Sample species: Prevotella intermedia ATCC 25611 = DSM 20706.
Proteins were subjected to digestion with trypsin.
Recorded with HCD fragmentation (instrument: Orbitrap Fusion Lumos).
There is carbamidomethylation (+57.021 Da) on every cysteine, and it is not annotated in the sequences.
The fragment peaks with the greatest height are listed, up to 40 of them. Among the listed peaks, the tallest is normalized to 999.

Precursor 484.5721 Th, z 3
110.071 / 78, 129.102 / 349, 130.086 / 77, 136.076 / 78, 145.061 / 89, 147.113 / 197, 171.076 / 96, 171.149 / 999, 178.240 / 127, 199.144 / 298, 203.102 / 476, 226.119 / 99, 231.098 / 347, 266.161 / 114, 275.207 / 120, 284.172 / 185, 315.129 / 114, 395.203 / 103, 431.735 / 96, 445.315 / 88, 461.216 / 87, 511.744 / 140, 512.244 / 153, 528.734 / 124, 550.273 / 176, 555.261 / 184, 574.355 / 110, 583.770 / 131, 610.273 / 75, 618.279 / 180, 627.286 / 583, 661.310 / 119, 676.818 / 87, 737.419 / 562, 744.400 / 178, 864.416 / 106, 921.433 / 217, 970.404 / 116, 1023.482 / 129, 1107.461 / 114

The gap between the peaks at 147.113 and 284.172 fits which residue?
Difference 137.059, in line with histidine (H) (residue mass 137.059).

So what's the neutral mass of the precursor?
A neutral mass of 1450.694 Da follows from (m/z − 1.00728) × 3.

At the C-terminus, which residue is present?
Lysine, symbol K.

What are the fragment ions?
110.071: immonium H; 129.102: y1-H2O; 130.086: y1-NH3; 145.061: int(SG); 147.113: y1; 171.149: a2; 199.144: b2; 266.161: y2-H2O; 284.172: y2; 395.203: y3-H2O; 461.216: y7 2+; 511.744: y8 2+; 512.244: y8 2+ 13C; 550.273: y4; 555.261: y9 2+; 583.770: y10 2+; 618.279: y11-H2O 2+; 627.286: y11 2+; 661.310: y5-NH3; 676.818: y12 2+; 864.416: y6; 921.433: y7

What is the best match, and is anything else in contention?
VVSGSTGWQHEHK
Certainty: 0.99
Runners-up: n/a

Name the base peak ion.
m/z 171.149, ion a2, the first 2 residues (VV), charge 1+, minus CO.

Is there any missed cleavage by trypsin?
There are none.

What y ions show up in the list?
y1, y2, y4, y6, y7, y8, y9, y10, y11 and y12.